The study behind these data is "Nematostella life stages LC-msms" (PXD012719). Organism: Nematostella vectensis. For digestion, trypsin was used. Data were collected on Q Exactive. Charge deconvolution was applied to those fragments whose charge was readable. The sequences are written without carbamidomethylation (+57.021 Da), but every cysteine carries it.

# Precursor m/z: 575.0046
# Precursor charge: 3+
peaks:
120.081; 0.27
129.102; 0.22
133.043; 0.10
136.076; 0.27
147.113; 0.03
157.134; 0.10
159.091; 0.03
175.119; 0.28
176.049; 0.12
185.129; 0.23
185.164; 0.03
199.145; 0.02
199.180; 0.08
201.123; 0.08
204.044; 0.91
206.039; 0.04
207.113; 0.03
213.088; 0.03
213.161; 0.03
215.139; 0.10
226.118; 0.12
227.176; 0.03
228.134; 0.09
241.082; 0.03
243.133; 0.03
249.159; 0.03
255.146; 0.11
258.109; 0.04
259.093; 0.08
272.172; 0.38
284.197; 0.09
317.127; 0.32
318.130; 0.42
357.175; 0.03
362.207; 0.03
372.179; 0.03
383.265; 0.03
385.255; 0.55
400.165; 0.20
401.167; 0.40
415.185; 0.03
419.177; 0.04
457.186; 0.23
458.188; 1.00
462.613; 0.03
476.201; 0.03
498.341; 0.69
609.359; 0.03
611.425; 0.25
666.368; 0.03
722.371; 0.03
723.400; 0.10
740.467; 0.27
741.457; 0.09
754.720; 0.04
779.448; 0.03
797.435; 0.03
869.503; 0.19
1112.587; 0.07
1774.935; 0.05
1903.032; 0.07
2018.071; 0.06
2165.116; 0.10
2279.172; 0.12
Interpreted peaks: {"y1": 175.119, "y2": 272.172, "y3": 385.255, "y4": 498.341, "y5": 611.425, "y6": 740.467, "y7": 869.503, "b2": 185.129, "b3": 284.197, "b4": 383.265, "b10": 1112.587, "y2-NH3": 255.146, "b7-H2O": 723.400, "a2": 157.134, "int VQE": 357.175, "int LEE": 372.179}
Suggested sequence: LAVVQETLEELLIPR
Match probability: 99%
Mods: none; Elemental formula: C78H135N19O24; Calculated monoisotopic mass: 1721.9927 Da; Precursor error: -0.4 ppm; Cleavages seen: 10 of 14; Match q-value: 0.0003; Source protein: Uncharacterized protein (NEMVEDRAFT_v1g188080, A7SC73); Location: 68-82; Organism: Nematostella vectensis; Observed mass: 1721.992 Da